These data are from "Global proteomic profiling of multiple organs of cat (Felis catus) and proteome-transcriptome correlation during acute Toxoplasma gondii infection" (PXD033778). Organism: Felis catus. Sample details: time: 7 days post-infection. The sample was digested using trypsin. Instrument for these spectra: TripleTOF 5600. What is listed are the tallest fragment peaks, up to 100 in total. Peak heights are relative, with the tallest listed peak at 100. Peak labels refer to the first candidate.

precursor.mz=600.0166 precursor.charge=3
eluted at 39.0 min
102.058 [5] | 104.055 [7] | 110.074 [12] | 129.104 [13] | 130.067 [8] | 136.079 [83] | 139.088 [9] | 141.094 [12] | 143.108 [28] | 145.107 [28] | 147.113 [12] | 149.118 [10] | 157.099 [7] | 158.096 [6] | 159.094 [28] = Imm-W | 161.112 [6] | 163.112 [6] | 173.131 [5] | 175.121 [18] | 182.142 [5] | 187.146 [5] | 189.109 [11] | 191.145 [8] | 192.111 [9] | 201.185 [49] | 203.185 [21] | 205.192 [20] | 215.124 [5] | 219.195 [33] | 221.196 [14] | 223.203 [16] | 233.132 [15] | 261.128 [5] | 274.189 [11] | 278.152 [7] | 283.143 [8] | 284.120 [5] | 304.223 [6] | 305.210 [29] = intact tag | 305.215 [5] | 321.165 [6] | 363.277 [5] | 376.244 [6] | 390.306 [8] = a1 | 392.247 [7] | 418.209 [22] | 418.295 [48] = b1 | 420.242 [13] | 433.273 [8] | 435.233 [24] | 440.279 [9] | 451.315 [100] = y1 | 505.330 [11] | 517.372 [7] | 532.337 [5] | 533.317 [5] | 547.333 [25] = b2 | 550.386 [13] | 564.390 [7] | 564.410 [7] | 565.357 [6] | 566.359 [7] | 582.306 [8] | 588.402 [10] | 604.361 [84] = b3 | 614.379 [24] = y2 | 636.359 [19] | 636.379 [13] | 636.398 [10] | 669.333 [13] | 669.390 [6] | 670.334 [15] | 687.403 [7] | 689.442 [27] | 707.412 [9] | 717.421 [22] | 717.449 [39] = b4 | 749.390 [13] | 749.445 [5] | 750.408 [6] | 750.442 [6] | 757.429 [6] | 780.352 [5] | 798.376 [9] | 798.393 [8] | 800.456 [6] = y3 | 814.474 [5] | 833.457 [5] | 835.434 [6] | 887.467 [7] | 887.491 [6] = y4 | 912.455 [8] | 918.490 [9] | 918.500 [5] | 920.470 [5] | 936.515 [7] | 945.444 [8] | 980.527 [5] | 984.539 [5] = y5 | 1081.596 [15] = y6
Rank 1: (itraq8)-LEGLPPSWYK(itraq8) (confident)
Modified residues: an iTRAQ 8-plex tag on the N-terminus and an iTRAQ 8-plex tag on K10 | Formula: C72[13C]14H132N18[15N]2O21 | Calculated monoisotopic mass: 1797.0286 Da | Error: -0.4 ppm | Share of listed intensity explained: 30% | Bond coverage: 9 of 9 | Organism: Felis catus | Stretches of unproven order: none